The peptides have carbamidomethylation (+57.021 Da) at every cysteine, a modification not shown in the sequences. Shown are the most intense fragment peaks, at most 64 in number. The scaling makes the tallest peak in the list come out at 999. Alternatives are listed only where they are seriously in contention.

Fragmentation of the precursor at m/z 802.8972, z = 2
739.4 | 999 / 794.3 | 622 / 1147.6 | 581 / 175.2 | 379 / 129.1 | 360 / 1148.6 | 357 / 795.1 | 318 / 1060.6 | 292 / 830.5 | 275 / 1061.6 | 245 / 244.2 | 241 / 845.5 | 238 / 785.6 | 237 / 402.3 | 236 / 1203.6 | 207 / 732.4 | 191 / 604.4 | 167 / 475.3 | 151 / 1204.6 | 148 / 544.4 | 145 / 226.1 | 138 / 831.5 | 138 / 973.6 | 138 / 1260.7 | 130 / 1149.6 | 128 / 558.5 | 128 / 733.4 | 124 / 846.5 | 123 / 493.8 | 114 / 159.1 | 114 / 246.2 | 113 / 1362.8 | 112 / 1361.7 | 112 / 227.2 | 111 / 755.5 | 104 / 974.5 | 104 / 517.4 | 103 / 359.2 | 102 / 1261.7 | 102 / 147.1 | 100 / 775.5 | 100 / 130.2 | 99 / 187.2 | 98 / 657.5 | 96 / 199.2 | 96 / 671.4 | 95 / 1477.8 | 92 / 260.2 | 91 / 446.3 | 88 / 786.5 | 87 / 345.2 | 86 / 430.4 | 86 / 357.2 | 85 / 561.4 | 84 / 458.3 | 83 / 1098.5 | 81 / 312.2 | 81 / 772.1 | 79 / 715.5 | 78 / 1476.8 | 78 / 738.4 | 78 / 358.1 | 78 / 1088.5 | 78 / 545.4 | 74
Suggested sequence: KDTLSSQLQEANDR
Conf.: near certain
PTMs: none
Mass error: -0.2 ppm
Cleavages seen: 11 of 13
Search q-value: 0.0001
Measured neutral mass: 1603.780 Da
Fragment ions:
175.2,y1
475.3,y4
604.4,y5
732.4,y6
845.5,y7
973.6,y8
1060.6,y9
1147.6,y10
1260.7,y11
1361.7,y12
1476.8,y13
244.2,b2
345.2,b3
458.3,b4
545.4,b5
715.5,y6-NH3
226.1,b2-H2O
430.4,a4
517.4,a5
794.3,parent-H2O++
846.5,y7 isotope
974.5,y8 isotope
1061.6,y9 isotope
1148.6,y10 isotope
1261.7,y11 isotope
1362.8,y12 isotope

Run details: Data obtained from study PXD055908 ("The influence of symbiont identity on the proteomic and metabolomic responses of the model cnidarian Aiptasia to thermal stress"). The specimen is from Exaiptasia diaphana. The study asks how the identity of the dinoflagellate symbiont (native Breviolum minutum versus non-native Symbiodinium microadriaticum or Durusdinium trenchii) shapes the host proteome and metabolome response of the anemone Aiptasia to heat stress. Inoculated anemones were kept at control temperature or ramped to 32 °C, with 5 replicate jars per symbiont and temperature, and the host fraction was analysed. Experimental condition: material: host tissue fraction (symbionts removed). Cleaved with trypsin. Instrument = Orbitrap Fusion Lumos; fragmentation = HCD. Expect fragment mass errors of up to 0.5 m/z.